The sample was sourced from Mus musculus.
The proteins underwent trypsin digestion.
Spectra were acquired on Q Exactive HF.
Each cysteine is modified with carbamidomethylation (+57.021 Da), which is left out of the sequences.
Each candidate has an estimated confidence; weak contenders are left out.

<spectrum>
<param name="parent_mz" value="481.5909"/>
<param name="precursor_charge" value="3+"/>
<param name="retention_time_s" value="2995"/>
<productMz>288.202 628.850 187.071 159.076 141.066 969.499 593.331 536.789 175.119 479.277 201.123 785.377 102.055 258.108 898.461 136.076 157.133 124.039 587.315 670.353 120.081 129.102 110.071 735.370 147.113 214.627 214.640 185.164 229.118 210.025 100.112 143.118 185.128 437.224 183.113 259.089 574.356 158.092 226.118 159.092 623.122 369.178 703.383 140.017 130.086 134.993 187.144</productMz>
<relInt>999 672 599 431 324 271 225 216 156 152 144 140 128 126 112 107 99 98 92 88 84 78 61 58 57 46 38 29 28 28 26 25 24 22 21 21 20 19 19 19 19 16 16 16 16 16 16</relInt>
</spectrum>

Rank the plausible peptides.
GEALDTLRPSDLR
Reliability: firm, 99%
Also possible: -

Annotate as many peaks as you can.
y1 (175.119), y2 (288.202), y5 (587.315), y8^2 (479.277), y9^2 (536.789), y10^2 (593.331), y11^2 (628.850), b2 (187.071), b3 (258.108), y1-NH3 (158.092), a2 (159.076), AL-CO internal (157.133), AL internal (185.128), LD-CO internal (201.123), LD internal (229.118), Imm-E (102.055)

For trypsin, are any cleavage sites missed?
Count: 0.